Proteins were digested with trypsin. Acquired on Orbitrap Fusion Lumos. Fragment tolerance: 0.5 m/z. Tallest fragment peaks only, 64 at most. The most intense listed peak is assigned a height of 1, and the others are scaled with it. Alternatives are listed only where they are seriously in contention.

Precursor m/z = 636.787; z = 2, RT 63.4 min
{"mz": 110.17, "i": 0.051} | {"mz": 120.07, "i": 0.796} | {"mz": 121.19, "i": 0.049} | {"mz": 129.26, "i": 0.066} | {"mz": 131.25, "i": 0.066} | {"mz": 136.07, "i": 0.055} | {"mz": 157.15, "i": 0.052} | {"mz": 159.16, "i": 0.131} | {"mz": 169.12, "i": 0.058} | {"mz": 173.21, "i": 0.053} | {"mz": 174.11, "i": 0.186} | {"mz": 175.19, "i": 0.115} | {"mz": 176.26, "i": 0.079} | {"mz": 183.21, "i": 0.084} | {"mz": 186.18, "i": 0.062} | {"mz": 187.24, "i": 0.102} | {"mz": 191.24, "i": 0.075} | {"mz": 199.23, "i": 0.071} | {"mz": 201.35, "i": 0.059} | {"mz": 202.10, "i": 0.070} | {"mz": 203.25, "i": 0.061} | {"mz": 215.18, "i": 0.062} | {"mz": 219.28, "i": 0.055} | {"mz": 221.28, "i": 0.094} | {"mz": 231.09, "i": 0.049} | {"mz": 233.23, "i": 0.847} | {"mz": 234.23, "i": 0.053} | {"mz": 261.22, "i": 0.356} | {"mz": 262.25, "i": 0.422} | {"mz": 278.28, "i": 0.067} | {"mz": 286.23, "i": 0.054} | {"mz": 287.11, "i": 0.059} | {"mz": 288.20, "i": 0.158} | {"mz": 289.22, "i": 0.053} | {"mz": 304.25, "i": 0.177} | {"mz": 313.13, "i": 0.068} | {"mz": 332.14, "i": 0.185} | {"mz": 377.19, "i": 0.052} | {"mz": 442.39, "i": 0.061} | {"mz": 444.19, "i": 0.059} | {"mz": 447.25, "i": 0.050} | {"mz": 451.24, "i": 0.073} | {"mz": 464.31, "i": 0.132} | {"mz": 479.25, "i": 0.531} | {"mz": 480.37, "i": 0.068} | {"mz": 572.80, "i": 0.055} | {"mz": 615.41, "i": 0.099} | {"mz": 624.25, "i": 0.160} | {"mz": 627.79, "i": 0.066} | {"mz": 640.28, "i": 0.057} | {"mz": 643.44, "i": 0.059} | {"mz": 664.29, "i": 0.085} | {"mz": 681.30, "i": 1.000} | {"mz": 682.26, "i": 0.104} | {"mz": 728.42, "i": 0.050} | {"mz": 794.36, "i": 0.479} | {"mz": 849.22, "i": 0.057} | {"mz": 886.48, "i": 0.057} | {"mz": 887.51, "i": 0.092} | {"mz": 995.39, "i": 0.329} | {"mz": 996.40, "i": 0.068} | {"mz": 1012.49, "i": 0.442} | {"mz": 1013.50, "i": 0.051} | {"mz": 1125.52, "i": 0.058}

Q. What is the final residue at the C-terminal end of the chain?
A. Arginine, i.e. R.

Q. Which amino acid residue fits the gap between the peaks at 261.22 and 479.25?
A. The difference is 218.03, which corresponds to tryptophan (W) with dioxidation, residue mass 218.07.

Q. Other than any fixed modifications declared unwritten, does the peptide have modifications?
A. Yes. Reportable: dioxidation on W3 and carbamidomethylation on C6.

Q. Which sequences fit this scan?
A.
- FLW[Dioxidation]IGC[Carbamidomethyl]SDSR (90%)

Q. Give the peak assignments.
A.
157.15	y1-H2O
175.19	y1
233.23	a2
261.22	b2
262.25	y2
332.14	y6-H2O 2+
377.19	y3
447.25	y4-NH3
451.24	a3
464.31	y4
479.25	b3
480.37	b3 M+1
624.25	y5
664.29	y6-NH3
681.30	y6
682.26	y6 M+1
794.36	y7
995.39	y8-NH3
996.40	y8-NH3 M+1
1012.49	y8
1013.50	y8 M+1
1125.52	y9

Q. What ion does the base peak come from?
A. mz=681.30; ion=y6; description=the last 6 residues (GCSDSR), charge 1+